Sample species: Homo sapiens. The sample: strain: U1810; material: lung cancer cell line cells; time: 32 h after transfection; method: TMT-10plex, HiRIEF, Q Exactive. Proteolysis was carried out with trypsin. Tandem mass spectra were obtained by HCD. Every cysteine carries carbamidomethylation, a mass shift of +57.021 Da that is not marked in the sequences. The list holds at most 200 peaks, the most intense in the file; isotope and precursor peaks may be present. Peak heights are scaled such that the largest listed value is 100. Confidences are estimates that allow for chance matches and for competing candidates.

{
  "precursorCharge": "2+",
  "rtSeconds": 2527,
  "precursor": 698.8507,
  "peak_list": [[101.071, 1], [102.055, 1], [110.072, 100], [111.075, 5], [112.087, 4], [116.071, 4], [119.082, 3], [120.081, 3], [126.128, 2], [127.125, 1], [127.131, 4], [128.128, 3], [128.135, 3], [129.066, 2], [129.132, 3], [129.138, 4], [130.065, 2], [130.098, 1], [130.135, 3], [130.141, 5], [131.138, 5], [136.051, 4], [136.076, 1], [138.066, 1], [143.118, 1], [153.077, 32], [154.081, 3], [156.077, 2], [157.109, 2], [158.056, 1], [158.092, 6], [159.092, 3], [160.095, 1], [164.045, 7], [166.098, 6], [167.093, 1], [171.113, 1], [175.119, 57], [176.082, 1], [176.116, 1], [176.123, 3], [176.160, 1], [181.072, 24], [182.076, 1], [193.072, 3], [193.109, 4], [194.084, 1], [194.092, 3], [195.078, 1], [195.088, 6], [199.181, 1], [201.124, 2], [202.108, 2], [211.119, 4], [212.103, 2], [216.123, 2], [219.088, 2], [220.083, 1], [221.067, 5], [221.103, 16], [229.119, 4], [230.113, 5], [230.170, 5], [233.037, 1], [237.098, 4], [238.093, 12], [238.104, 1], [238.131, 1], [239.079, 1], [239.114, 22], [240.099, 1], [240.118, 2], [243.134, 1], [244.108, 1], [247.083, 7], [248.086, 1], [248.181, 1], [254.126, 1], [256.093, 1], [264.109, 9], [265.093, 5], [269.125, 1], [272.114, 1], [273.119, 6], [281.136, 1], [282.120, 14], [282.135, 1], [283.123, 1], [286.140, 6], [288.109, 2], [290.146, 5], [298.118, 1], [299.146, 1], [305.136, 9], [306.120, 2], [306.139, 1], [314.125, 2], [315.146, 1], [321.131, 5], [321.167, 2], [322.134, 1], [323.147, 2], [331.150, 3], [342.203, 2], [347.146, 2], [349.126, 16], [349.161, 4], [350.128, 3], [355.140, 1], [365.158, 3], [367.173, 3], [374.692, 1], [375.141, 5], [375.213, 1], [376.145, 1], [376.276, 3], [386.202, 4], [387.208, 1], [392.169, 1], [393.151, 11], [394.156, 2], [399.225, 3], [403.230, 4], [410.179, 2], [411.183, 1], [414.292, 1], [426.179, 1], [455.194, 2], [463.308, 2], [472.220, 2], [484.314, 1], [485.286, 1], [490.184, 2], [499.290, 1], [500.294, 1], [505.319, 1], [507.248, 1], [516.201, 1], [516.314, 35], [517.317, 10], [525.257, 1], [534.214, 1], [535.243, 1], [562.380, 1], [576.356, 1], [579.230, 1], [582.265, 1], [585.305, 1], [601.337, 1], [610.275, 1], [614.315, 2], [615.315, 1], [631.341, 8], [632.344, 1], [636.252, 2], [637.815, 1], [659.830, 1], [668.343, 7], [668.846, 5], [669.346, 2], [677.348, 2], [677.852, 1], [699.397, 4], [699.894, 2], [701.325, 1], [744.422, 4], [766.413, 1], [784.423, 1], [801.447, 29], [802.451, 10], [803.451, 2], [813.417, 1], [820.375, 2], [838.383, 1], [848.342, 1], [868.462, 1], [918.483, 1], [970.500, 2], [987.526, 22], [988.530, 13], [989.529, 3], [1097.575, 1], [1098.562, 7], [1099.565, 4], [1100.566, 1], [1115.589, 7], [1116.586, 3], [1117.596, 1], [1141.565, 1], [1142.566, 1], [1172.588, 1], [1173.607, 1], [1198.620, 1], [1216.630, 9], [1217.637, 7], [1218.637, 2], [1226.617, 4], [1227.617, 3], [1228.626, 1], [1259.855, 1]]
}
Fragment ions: 175.12 [y_1], 290.15 [y_2], 403.23 [y_3], 516.31 [y_4], 631.34 [y_5], 744.42 [y_6], 801.45 [y_7], 987.53 [y_8], 1115.59 [y_9], 1216.63 [y_10], 181.07 [b_1], 282.12 [b_2], 410.18 [b_3], 157.11 [y_1-H2O], 158.09 [y_1-NH3], 273.12 [y_2-NH3], 386.20 [y_3-NH3], 499.29 [y_4-NH3], 614.32 [y_5-NH3], 784.42 [y_7-NH3], 970.50 [y_8-NH3], 1097.58 [y_9-H2O], 1098.56 [y_9-NH3], 1198.62 [y_10-H2O], 264.11 [b_2-H2O], 392.17 [b_3-H2O], 393.15 [b_3-NH3], 579.23 [b_4-NH3], 636.25 [b_5-NH3], 153.08 [a_1], 254.13 [a_2], 143.12 [internal-GL-CO], 171.11 [internal-GL], 201.12 [internal-LD-CO], 212.10 [internal-TQ-H2O], 229.12 [internal-LD], 230.11 [internal-TQ], 244.11 [internal-WG], 286.14 [internal-GLD], 315.15 [internal-QW], 342.20 [internal-LDL], 399.23 [internal-GLDL], 472.22 [internal-WGLD], 101.07 [immonium Q], 110.07 [immonium H], 112.09 [immonium R-NH3], 159.09 [immonium W], 111.08 [immonium H isotope], 154.08 [a_1 isotope], 160.10 [immonium W isotope], 176.12 [y_1 isotope], 182.08 [b_1 isotope], 283.12 [b_2 isotope], 387.21 [y_3-NH3 isotope], 394.16 [b_3-NH3 isotope], 411.18 [b_3 isotope], 500.29 [y_4-NH3 isotope], 517.32 [y_4 isotope], 615.32 [y_5-NH3 isotope], 632.34 [y_5 isotope], 802.45 [y_7 isotope], 803.45 [y_7 2nd isotope], 988.53 [y_8 isotope], 989.53 [y_8 2nd isotope], 1099.57 [y_9-NH3 isotope], 1100.57 [y_9-NH3 2nd isotope], 1116.59 [y_9 isotope], 1117.60 [y_9 2nd isotope], 1217.64 [y_10 isotope], 1218.64 [y_10 2nd isotope]
Likeliest peptide: [Carbamyl]-HTQWGLDLLDR, 99%
PTMs: carbamylation on the N-terminus
Calculated mass: 1395.6895 Da
Intensity explained: 62%
Bond coverage: 10 of 10
Order taken from the database: none